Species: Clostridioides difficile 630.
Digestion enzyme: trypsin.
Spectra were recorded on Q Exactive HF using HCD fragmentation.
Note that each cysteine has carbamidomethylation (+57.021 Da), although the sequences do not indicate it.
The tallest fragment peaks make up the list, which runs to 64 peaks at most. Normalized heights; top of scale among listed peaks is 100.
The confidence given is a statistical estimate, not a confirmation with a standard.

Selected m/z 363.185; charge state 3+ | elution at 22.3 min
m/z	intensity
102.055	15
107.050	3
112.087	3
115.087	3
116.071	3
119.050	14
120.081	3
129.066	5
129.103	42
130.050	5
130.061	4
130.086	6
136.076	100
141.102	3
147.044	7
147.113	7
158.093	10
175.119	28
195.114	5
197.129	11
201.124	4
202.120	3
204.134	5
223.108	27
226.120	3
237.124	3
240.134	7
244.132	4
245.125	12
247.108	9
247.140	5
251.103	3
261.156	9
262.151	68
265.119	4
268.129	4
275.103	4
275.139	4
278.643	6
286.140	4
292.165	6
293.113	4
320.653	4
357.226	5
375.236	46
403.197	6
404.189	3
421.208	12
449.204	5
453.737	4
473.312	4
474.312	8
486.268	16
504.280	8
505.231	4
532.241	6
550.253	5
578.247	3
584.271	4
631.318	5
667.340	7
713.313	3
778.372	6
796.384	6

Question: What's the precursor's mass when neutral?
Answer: A neutral mass of 1086.533 Da follows from (m/z − 1.00728) × 3.

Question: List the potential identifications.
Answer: YKEYEISR
P(correct): 99%

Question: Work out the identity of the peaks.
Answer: immonium E (102.055) | immonium R-NH3 (112.087) | immonium Y (136.076) | y1-NH3+ (158.093) | y1+ (175.119) | int(IS) (201.124) | y4-NH3++ (244.132) | y2-NH3+ (245.125) | y2+ (262.151) | int(EY-CO) (265.119) | int(EY-H2O) (275.103) | b2-NH3+ (275.139) | b2+ (292.165) | int(EY) (293.113) | y3-H2O+ (357.226) | y3+ (375.236) | b3-H2O+ (403.197) | b3+ (421.208) | y7-H2O++ (453.737) | y4-H2O+ (486.268) | y4+ (504.280) | int(KEYE) (550.253) | b4+ (584.271) | y5+ (667.340) | b5+ (713.313) | y6-H2O+ (778.372) | y6+ (796.384)

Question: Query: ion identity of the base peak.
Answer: Peak at m/z 136.076, assigned immonium Y: the immonium ion of tyrosine.

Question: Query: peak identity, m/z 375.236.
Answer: What appears at m/z 375.236 is y3+, namely the last 3 residues (ISR), charge 1+.

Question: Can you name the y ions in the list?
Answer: y1, y2, y3, y4, y5 and y6.